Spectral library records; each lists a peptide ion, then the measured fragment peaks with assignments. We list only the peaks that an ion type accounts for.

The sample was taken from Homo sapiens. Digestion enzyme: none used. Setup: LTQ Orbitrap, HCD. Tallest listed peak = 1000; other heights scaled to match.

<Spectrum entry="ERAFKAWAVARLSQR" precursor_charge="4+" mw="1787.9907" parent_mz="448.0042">
<ms2>
  <peak mz="120.081" intensity="227" annotation="imm. F"/>
  <peak mz="159.091" intensity="267" annotation="imm. W"/>
  <peak mz="175.118" intensity="136" annotation="y1"/>
  <peak mz="269.124" intensity="74" annotation="b2-NH3"/>
  <peak mz="286.150" intensity="91" annotation="b2"/>
  <peak mz="343.192" intensity="198" annotation="b6-H2O 2+"/>
  <peak mz="352.197" intensity="162" annotation="b6 2+"/>
  <peak mz="357.188" intensity="77" annotation="b3"/>
  <peak mz="415.253" intensity="266" annotation="y7 2+"/>
  <peak mz="450.771" intensity="1000" annotation="y8 2+"/>
  <peak mz="476.260" intensity="224" annotation="a4"/>
  <peak mz="504.256" intensity="225" annotation="b4"/>
  <peak mz="521.282" intensity="211" annotation="b9-H2O 2+"/>
  <peak mz="543.811" intensity="818" annotation="y9 2+"/>
  <peak mz="579.330" intensity="520" annotation="y10 2+"/>
  <peak mz="632.350" intensity="272" annotation="b5"/>
  <peak mz="675.394" intensity="72" annotation="a6"/>
  <peak mz="703.388" intensity="85" annotation="b6"/>
  <peak mz="713.405" intensity="153" annotation="y6-NH3"/>
  <peak mz="812.471" intensity="77" annotation="y7-NH3"/>
  <peak mz="883.510" intensity="83" annotation="y8-NH3"/>
</ms2>
</Spectrum>
Certainty: 99%